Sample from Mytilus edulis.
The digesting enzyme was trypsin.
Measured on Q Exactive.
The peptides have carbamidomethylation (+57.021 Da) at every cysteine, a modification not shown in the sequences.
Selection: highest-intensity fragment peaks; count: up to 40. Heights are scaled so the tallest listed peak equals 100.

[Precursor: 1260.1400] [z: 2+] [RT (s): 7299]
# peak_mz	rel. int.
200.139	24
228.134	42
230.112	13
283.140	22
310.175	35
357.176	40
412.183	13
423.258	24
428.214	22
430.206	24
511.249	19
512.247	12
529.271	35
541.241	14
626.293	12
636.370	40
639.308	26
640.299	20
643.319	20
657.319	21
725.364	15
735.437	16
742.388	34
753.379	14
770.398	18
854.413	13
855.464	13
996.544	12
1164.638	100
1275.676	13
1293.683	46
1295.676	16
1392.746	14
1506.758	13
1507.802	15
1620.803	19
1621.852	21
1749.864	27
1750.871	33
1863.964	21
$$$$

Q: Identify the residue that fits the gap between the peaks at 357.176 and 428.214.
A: The two peaks differ by 71.038; this matches alanine (A), residue mass 71.037.

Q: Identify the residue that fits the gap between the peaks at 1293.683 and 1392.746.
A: Observed 99.063, residue mass 99.068, matched to valine (V).

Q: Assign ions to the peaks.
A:
310.175: y2 +YK
423.258: y3 +I
636.370: y5 +NV
735.437: y6 +V
996.544: y8 +NF
1164.638: y10 +PA
1293.683: y11 +E
1392.746: y12 +V
1749.864: y15 +ENN
228.134: b2 +NL
357.176: b3 +E
428.214: b4 +A
657.319: b6 +TQ
770.398: b7 +I
1275.676: y11-H2O
511.249: b5-H2O
639.308: b6-H2O
640.299: b6-NH3
753.379: b7-NH3
200.139: a2
230.112: internal TQ
283.140: internal PAN
412.183: internal EPAN
430.206: internal PANF
643.319: internal PANFVN
1750.871: y15 13C

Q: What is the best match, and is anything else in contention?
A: NLEATQIENNVEPANFVNVIYK
Match probability: 99%